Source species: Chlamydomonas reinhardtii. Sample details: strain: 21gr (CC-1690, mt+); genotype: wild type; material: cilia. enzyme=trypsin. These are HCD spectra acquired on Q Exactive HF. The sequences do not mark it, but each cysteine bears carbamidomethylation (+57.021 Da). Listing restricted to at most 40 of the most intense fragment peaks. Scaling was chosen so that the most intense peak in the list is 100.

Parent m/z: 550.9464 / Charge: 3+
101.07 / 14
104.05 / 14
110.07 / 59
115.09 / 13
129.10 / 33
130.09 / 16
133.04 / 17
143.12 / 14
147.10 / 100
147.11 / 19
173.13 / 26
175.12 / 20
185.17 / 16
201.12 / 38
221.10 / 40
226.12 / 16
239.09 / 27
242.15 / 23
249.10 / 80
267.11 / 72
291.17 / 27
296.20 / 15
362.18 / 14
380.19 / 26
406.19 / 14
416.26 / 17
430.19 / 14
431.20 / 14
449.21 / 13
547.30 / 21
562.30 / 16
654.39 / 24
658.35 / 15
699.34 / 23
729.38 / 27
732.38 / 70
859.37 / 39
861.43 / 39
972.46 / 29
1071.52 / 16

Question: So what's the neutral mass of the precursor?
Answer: The calculation (m/z − 1.00728) × 3 returns 1649.817 Da.

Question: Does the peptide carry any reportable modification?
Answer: The answer is no.

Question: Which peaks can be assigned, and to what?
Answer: 147.11 y1, 291.17 y3, 406.19 y4, 699.34 y7, 859.37 y8, 430.19 y8 2+, 972.46 y9, 1071.52 y10, 267.11 b2, 380.19 b3, 129.10 y1-H2O, 130.09 y1-NH3, 249.10 b2-H2O, 362.18 b3-H2O, 449.21 b4-H2O, 562.30 b5-H2O, 173.13 int LS-CO, 201.12 int LS, 110.07 H immonium, 133.04 C(cam) immonium

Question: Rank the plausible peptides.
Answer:
* EHLSIVICGHVDSGK [99%]

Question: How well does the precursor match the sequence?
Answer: -1.3 ppm, based on a calculated m/z of 550.9471.

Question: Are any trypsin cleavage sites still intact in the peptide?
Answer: No missed cleavages.

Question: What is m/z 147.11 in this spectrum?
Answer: m/z 147.11 is y1: the last residue (K), charge 1+.